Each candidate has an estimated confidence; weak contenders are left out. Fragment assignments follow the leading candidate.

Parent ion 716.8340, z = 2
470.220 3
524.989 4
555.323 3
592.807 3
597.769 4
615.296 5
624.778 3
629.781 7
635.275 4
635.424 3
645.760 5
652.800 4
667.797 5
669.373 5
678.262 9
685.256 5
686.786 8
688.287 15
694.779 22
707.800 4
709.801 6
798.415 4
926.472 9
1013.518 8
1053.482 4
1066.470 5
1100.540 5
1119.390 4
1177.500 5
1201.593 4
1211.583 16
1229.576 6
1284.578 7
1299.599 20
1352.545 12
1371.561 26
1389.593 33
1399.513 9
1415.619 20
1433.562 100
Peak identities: 635.275 = y6; 555.323 = b5; 669.373 = b6 +N; 798.415 = b7 +E; 926.472 = b8 +Q; 1013.518 = b9 +S; 1100.540 = b10 +S; 1229.576 = b11 +E; 615.296 = b11^2; 1211.583 = b11-H2O; 1201.593 = a11
Possible identities:
1. AVDRLNEQSSEAN - 0.99
Elemental formula: C56H93N19O25; Precursor mass error: -3.9 ppm; Share of listed intensity explained: 16%; Backbone bonds with an ion: 7 of 12; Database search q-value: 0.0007; Neutral mass: 1431.653 Da; Peptide ends: one end was not made by the enzyme

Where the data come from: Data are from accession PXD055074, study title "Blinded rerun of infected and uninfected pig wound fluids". Source organism: Sus scrofa domesticus. Recorded for this sample: material: wound fluid from dressing; time: 24 hours post infection (day 1); extract: endogenous peptides (30 kDa filtrate). The digesting enzyme was trypsin. Which instrument? timsTOF HT.